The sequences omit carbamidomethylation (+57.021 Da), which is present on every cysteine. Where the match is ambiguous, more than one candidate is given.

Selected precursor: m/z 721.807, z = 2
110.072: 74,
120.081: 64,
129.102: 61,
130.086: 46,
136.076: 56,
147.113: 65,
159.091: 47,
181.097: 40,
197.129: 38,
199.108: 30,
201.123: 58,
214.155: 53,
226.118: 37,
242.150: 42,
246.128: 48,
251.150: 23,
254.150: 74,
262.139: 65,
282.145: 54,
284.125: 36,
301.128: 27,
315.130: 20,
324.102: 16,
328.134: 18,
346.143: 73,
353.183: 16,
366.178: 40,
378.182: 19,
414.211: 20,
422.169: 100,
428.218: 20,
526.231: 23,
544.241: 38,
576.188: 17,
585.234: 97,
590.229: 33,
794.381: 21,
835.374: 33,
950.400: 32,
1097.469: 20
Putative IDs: {"[Formyl]-LGM[Oxidation]FDLHYCDK": "highly likely"}
Mods: formylation on the N-terminus and oxidation on M3 | Chemical formula: C63H91N15O20S2 | Calculated mass: 1441.6006 Da | Share of listed intensity explained: 69% | Cleavages seen: 8 of 10 | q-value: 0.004 | From protein: Alpha-1-antiproteinase (SERPINA1, P34955) | Location: 246-256 | Organism: Bos taurus
Peak identities: y1 +K at 147.11 | y2 +D at 262.14 | y3 +C at 422.17 | y4 +Y at 585.23 | y6 +LH at 835.37 | y7 +D at 950.40 | y8 +F at 1097.47 | b2 +[Formyl]-LG at 199.11 | b3 +M[Oxidation] at 346.14 | y1-H2O at 129.10 | y1-NH3 at 130.09 | b2-H2O at 181.10 | b3-CH4SO at 282.15 | b3-H2O at 328.13 | b5-CH4SO at 544.24 | b5-H2O at 590.23 | b7-CH4SO at 794.38 | internal LH at 251.15 | internal HY at 301.13 | internal YC at 324.10 | internal DLH at 366.18 | internal LHY at 414.21 | internal HYCD at 576.19 | Imm-H at 110.07 | Imm-F at 120.08 | Imm-Y at 136.08

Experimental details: The sample was obtained from Mus musculus. Recorded for this sample: material: small intestine-derived extracellular vesicles; treatment: high-fat diet; extract: ultracentrifugation and sucrose cushion EV pellet. enzyme=trypsin. The measurements were made on Q Exactive HF.